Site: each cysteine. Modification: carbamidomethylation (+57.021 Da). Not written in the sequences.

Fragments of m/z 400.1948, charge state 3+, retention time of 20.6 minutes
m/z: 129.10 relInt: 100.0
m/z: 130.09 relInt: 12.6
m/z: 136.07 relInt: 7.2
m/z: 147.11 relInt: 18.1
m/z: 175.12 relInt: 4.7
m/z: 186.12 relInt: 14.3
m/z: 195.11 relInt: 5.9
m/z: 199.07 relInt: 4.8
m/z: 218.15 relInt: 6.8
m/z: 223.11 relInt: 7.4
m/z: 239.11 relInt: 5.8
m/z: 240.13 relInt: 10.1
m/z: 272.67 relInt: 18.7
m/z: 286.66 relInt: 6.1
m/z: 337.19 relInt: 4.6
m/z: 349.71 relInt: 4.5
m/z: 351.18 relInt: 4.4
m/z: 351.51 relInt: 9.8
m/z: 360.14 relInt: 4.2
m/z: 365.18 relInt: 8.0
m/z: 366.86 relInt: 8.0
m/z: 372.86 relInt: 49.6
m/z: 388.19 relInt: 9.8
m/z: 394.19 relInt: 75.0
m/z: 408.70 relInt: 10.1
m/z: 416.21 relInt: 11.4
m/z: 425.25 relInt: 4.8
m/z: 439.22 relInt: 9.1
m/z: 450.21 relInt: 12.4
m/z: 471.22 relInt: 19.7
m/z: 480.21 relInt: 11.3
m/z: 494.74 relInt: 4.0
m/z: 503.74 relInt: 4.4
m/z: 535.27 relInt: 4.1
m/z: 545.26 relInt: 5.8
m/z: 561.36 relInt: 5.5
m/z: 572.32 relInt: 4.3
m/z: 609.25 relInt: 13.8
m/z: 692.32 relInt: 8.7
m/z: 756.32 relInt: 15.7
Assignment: EKGKFEDM[+15.9949]AK
Certainty: 99%
Could also be: none
Modified residues: oxidation on M8
Elemental formula: C51H83N13O18S
Calculated monoisotopic mass: 1197.5700 Da
Precursor mass error: -6.2 ppm
Cleavages seen: 8 of 9
Assignments:
129.10 → y1-H2O
130.09 → y1-NH3
147.11 → y1
186.12 → KG internal
218.15 → y2
240.13 → b2-H2O
286.66 → b5-H2O++
351.18 → b6-H2O++
365.18 → y3
394.19 → parent-H2O+++
408.70 → b7-H2O++
416.21 → y4-CH4SO
425.25 → b4-H2O
439.22 → y8-CH4SO++
471.22 → y8++
480.21 → y4
535.27 → y9++
545.26 → y5-CH4SO
572.32 → b5-H2O
609.25 → y5
692.32 → y6-CH4SO
756.32 → y6

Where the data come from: Organism(s): Cricetulus griseus. The sample: strain: CHO-K1 (monoclonal antibody producing); material: cells; medium: SFM-II; treatment: temperature shift to 31 °C. The digest was prepared with trypsin. Fragmentation was carried out by HCD, with Orbitrap Eclipse as the instrument.